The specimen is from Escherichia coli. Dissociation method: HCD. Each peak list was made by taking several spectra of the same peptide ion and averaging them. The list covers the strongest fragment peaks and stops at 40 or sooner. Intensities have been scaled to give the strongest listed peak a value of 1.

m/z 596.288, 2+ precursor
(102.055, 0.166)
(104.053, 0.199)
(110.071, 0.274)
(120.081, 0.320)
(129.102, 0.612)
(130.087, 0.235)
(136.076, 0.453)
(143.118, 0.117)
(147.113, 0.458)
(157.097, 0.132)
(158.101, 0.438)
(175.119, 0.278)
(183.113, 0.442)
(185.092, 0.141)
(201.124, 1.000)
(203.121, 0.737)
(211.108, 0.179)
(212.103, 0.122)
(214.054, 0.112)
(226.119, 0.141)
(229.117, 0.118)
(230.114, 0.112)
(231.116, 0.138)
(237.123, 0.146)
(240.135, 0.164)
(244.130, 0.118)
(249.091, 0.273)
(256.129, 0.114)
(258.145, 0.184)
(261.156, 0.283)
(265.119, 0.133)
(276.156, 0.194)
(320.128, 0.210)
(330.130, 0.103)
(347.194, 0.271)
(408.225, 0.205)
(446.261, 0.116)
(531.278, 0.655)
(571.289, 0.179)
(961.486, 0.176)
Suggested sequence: EVGATYYFNK (very high, 99%)
Molecular formula: C56H78N12O17; Calculated monoisotopic mass: 1190.5608 Da; Matched intensity: 45%; Organism: Escherichia coli
Fragment ions:
102.06: a1
120.08: immonium F
129.10: y1-18
130.09: y1-17
136.08: immonium Y
147.11: y1
201.12: a2
211.11: b2-18
212.10: int GAT-18
229.12: b2
230.11: int GAT
244.13: y2-17
258.15: a3
261.16: y2
408.23: y3
571.29: y4